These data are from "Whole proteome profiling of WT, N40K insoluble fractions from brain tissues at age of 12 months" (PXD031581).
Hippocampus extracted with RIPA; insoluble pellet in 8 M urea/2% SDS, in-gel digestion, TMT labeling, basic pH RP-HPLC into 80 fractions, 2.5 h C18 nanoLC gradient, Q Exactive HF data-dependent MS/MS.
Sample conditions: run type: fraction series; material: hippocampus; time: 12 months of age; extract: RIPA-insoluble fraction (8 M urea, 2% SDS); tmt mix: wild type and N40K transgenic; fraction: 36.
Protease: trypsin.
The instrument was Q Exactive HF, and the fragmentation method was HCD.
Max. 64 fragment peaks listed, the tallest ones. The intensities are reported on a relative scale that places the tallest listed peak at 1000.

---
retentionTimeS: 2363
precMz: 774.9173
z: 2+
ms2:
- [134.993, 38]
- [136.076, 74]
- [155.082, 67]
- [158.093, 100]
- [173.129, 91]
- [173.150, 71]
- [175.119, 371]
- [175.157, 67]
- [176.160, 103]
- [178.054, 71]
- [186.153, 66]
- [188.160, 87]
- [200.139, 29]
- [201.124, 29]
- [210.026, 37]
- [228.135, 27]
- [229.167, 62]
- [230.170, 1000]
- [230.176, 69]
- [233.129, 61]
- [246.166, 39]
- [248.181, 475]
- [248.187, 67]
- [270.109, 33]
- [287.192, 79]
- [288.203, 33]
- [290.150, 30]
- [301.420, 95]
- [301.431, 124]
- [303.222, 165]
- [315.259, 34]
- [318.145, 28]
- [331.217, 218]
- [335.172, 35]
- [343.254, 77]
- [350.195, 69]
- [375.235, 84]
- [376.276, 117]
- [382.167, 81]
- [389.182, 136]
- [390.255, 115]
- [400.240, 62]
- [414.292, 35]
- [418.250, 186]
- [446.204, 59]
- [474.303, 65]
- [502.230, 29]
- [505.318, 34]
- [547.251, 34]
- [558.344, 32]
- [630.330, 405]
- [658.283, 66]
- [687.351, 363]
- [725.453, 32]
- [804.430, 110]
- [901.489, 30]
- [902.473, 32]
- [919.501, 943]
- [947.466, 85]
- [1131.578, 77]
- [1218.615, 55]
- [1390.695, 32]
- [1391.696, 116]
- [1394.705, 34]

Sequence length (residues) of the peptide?
12 residues.

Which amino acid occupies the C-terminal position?
The residue is arginine (R).

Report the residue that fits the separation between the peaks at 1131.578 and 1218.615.
The residue matching the gap of 87.037 is serine (S), residue mass 87.032.

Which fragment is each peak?
230.170	whole tag
919.501	y8
630.330	b4
175.119	y1
687.351	b5
331.217	b1
418.250	b2
303.222	a1
389.182	int(PYQ)
390.255	a2
158.093	y1-NH3
173.129	int(SL-CO)
947.466	b7
375.235	y3
1131.578	y10
136.076	immonium Y
155.082	int(GP)
658.283	int(PDGPYQ)
474.303	y4
400.240	b2-H2O
446.204	int(GPYQ)
1218.615	y11
270.109	int(PDG)
288.203	y2
902.473	y8-NH3
901.489	y8-H2O
201.124	int(SL)
200.139	int(QV-CO)
318.145	int(GPY)
228.135	int(QV)

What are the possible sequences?
(tmt)-TSPDGPYQVSLR (0.99)

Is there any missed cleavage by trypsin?
Zero missed sites.